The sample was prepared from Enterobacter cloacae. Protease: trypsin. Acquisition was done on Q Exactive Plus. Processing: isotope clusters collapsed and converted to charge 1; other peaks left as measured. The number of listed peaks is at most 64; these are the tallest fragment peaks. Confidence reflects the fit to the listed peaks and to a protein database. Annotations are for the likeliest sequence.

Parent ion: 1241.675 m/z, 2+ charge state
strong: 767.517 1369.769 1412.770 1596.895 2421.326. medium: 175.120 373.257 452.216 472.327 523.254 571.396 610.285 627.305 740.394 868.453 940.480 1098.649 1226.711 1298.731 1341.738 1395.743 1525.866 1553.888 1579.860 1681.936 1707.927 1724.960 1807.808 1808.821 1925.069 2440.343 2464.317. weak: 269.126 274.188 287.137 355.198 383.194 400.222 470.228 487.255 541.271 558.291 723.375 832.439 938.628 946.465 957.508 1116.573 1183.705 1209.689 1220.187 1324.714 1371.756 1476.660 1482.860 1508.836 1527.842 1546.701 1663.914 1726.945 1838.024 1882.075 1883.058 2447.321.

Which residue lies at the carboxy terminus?
R, that is, arginine.

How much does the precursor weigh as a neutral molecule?
2481.335 Da, found by subtracting 1.00728 from the m/z and multiplying the difference by 2.

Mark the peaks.
175.120	y(1) +R
274.188	y(2) +V
373.257	y(3) +V
472.327	y(4) +V
571.396	y(5) +V
767.517	y(7) +PV
938.628	y(8) +K(+43.01)
1098.649	y(9) +C(+57.02)
1226.711	y(10) +Q
1341.738	y(11) +D
1412.770	y(12) +A
1525.866	y(13) +I
1596.895	y(14) +A
1724.960	y(15) +Q
1838.024	y(16) +L
1925.069	y(17) +S
287.137	b(3) +QGT
400.222	b(4) +L
487.255	b(5) +S
558.291	b(6) +A
957.508	b(10)
1209.689	y(10)-NH3
1324.714	y(11)-NH3
1395.743	y(12)-NH3
1508.836	y(13)-NH3
1579.860	y(14)-NH3
1707.927	y(15)-NH3
269.126	b(3)-H2O
383.194	b(4)-NH3
470.228	b(5)-NH3
541.271	b(6)-NH3
740.394	b(8)-H2O
868.453	b(9)-H2O
940.480	b(10)-NH3

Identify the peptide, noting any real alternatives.
QGTLSASLQAIADQC(+57.02)K(+43.01)PVVVVVR (prob. 90%)